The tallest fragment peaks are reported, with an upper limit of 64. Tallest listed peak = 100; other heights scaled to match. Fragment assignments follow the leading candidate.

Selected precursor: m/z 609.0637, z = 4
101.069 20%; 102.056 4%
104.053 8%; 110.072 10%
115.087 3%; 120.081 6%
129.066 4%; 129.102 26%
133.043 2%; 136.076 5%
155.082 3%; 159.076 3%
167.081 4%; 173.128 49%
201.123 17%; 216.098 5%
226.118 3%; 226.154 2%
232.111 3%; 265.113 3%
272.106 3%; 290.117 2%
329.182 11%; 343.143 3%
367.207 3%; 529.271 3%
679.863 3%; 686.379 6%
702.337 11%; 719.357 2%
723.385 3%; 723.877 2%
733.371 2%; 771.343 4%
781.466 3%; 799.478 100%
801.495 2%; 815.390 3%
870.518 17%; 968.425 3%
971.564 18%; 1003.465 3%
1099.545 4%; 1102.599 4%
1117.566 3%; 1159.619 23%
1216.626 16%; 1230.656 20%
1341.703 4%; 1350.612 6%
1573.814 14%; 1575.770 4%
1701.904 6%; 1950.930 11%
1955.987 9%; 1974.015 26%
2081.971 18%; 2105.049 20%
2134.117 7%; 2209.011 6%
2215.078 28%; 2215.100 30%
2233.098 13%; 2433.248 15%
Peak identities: [(799.48, "y7"), (870.52, "y8 +A"), (971.56, "y9 +T"), (1102.60, "y10 +M"), (1159.62, "y11 +G"), (1230.66, "y12 +A"), (679.86, "y13 2+ +Q"), (723.39, "y14 2+ +S"), (1573.81, "y16 +GA"), (1701.90, "y17 +K"), (1974.02, "y20 +GTN"), (2105.05, "y21 +M"), (2233.10, "y22 +Q"), (201.12, "b2 +SL"), (329.18, "b3 +Q"), (781.47, "y7-H2O"), (1341.70, "y13-NH3"), (1955.99, "y20-H2O"), (2215.10, "y22-H2O"), (173.13, "a2"), (129.07, "internal GA"), (155.08, "internal PG"), (159.08, "internal GT"), (216.10, "internal TN"), (226.12, "internal APG"), (272.11, "internal MGT-H2O"), (290.12, "internal MGT"), (104.05, "imm. M")]
Assignment: SLQMGTNKGASQAGMTAPGTKRQI
Probability correct: 99%
Not ruled out: none
PTMs: none | Bonds covered: 13 of 23 | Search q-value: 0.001 | Protein: Calponin-1 (Cnn1, Q08091) | Residues: 205-228 | Residues the ladder does not order: S1-L2, G5-N7, G9-A10, P18-I24

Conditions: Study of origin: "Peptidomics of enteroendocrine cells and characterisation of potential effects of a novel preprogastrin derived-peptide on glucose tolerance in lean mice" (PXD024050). Material from Mus musculus was analysed. Protease treatment was omitted before the peptides were measured. Source instrument: Q Exactive.